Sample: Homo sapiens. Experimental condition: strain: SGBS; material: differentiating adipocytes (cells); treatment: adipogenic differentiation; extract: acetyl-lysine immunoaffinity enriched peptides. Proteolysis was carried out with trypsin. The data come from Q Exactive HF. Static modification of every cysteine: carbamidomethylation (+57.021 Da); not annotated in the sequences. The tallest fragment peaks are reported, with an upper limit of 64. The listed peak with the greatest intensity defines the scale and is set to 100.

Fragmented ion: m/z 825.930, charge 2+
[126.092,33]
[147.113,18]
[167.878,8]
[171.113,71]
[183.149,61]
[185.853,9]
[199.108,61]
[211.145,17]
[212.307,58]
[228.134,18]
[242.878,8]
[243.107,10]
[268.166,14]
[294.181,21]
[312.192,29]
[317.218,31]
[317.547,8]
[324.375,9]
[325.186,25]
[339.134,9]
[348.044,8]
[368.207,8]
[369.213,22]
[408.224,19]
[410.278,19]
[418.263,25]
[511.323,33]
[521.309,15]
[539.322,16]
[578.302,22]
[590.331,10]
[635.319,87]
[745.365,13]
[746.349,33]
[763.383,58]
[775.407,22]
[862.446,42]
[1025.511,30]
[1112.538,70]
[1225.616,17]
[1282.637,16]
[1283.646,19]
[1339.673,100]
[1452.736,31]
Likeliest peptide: TPIGGLSYVQGCTK[Acetyl]K
Assignment confidence: 99%
Chemical formula: C72H119N19O23S
Calculated mass: 1649.8447 Da
Protein: Medium-chain acyl-CoA ligase ACSF2, mitochondrial (ACSF2, Q96CM8)
Cleavage: one end was not made by the enzyme
Stretches of unproven order: none
Peak annotations:
126.092	immonium K(ac)-NH3
147.113	y(1)
171.113	a(2)
183.149	int PI-CO
199.108	b(2)
211.145	int PI
228.134	int VQ
268.166	int PIG
294.181	b(3)-H2O
312.192	b(3)
317.218	y(2)
325.186	int PIGG
369.213	b(4)
408.224	b(5)-H2O
418.263	y(3)
511.323	a(6)
521.309	b(6)-H2O
539.322	b(6)
578.302	y(4)
635.319	y(5)
745.365	y(6)-H2O
746.349	y(6)-NH3
763.383	y(6)
775.407	y(14)++
862.446	y(7)
1025.511	y(8)
1112.538	y(9)
1225.616	y(10)
1282.637	y(11)
1283.646	y(11) isotope
1339.673	y(12)
1452.736	y(13)